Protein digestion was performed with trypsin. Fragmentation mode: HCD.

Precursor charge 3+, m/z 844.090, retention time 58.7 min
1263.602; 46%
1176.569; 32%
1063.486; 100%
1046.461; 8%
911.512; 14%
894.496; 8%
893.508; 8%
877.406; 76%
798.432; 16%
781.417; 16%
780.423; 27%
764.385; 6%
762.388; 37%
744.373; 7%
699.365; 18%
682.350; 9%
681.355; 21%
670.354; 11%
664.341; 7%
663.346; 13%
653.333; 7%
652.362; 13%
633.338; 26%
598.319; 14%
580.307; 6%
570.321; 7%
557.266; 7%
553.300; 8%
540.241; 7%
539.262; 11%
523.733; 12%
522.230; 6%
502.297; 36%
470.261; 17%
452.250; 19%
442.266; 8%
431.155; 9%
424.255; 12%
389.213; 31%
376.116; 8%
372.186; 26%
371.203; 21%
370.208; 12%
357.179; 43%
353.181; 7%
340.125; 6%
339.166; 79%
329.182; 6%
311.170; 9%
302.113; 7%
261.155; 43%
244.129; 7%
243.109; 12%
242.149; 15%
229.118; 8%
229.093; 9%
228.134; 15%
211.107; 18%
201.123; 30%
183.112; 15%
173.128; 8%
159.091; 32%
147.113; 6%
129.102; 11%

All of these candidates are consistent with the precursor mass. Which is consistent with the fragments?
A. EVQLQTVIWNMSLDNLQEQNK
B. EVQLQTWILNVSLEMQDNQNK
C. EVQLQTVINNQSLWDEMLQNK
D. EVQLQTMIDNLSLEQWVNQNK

Answer: C
Matched b and y fragment ions: 10 for A, 8 for B, 16 for C and 8 for D.

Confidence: 0.99
Ions assigned: {"129.102": "y1-18", "147.113": "y1", "159.091": "imm W", "201.123": "a2", "211.107": "b2-18", "228.134": "int VQ", "229.093": "int NN", "229.118": "b2", "242.149": "int QL", "243.109": "int NQ", "244.129": "y2-17", "261.155": "y2", "302.113": "int WD", "329.182": "a3", "339.166": "b3-18", "357.179": "b3", "370.208": "int QLQ", "371.203": "y3-18", "372.186": "y3-17", "376.116": "int DEM", "389.213": "y3", "431.155": "int WDE", "442.266": "a4", "452.250": "b4-18", "470.261": "b4", "502.297": "y4", "523.733": "y8-17^2+", "570.321": "a5", "580.307": "b5-18", "598.319": "b5", "633.338": "y5", "681.355": "b6-18", "699.365": "b6", "744.373": "y6-18", "780.423": "b7-18", "798.432": "b7", "877.406": "y7", "893.508": "b8-18", "894.496": "b8-17", "911.512": "b8", "1046.461": "y8-17", "1063.486": "y8", "1176.569": "y9", "1263.602": "y10"}